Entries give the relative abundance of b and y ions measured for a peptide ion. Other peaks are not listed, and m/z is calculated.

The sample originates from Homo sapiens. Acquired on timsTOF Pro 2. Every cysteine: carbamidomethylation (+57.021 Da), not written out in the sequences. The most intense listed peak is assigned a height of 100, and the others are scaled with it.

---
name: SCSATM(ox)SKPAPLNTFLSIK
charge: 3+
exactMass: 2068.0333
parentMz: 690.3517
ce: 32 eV
masses: [335.102,507.187,516.808,607.381,654.222,731.837,741.254,822.472,832.458,867.977,911.493,1037.439]
heights: [65,55,84,24,47,58,13,37,58,100,55,41]
ion: ["b3+","b5+","y9++","y5+","b6+","b14++","b7+","y7+","y15++","y16++","y17++","b10+"]

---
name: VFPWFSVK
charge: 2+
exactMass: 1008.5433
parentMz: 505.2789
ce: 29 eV
masses: [247.144,333.213,480.282,666.361,763.414,910.482]
heights: [100,74,63,57,80,63]
ion: ["b2+","y3+","y4+","y5+","y6+","y7+"]

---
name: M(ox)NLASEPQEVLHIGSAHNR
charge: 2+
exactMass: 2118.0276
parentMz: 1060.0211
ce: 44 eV
masses: [375.170,662.281,754.395,891.454,1004.538,1016.435]
heights: [42,78,87,100,75,58]
ion: ["b3+","b6+","y7+","y8+","y9+","b9+"]